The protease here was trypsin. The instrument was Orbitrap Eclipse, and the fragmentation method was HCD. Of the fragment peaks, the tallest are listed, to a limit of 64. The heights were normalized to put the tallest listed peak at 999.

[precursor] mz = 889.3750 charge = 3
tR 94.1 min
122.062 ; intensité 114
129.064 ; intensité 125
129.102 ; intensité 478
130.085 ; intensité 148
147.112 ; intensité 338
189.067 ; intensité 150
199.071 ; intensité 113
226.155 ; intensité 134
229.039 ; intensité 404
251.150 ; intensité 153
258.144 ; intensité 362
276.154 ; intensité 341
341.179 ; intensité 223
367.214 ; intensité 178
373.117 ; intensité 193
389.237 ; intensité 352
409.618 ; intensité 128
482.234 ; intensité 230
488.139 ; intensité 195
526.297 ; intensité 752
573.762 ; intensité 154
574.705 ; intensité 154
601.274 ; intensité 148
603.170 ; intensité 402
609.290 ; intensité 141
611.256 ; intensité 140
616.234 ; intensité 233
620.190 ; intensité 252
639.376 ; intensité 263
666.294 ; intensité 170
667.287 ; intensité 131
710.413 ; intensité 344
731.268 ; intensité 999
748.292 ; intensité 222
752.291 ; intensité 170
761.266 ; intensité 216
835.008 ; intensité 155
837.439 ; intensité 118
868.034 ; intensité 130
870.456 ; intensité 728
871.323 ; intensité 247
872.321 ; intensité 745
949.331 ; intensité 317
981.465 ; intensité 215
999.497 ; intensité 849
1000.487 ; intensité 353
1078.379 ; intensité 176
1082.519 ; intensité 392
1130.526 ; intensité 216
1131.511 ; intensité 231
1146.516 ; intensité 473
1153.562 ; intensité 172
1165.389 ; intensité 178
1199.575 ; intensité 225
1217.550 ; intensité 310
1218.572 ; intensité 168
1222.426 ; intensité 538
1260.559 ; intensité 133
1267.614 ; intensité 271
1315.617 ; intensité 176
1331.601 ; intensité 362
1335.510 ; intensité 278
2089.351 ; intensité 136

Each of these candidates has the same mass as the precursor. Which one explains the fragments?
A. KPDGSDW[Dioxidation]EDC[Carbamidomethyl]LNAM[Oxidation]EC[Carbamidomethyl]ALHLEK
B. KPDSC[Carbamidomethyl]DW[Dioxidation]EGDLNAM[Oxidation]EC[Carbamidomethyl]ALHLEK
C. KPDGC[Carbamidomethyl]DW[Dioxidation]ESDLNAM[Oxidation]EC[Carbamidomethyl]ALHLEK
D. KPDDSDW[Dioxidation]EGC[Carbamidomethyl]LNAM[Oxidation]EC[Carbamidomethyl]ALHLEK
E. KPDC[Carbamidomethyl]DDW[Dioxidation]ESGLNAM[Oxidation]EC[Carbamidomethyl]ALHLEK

KPDC[Carbamidomethyl]DDW[Dioxidation]ESGLNAM[Oxidation]EC[Carbamidomethyl]ALHLEK (E).

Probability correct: 0.90
Annotation: [(147.112, "y1"), (276.154, "y2"), (389.237, "y3"), (526.297, "y4"), (639.376, "y5"), (710.413, "y6"), (870.456, "y7"), (999.497, "y8"), (1146.516, "y9"), (573.762, "y9^2+"), (1217.550, "y10"), (609.290, "y10^2+"), (1331.601, "y11"), (666.294, "y11^2+"), (226.155, "b2"), (341.179, "b3"), (616.234, "b5"), (731.268, "b6"), (949.331, "b7"), (1078.379, "b8"), (1165.389, "b9"), (1222.426, "b10"), (1335.510, "b11"), (129.102, "y1-H2O"), (130.085, "y1-NH3"), (258.144, "y2-H2O"), (981.465, "y8-H2O"), (1082.519, "y9-CH4SO"), (1153.562, "y10-CH4SO"), (1199.575, "y10-H2O"), (574.705, "b9-NH3^2+"), (752.291, "b13-NH3^2+"), (251.150, "int(LH)"), (373.117, "int(PDC[Carbamidomethyl])"), (488.139, "int(PDC[Carbamidomethyl]D)"), (603.170, "int(PDC[Carbamidomethyl]DD)")]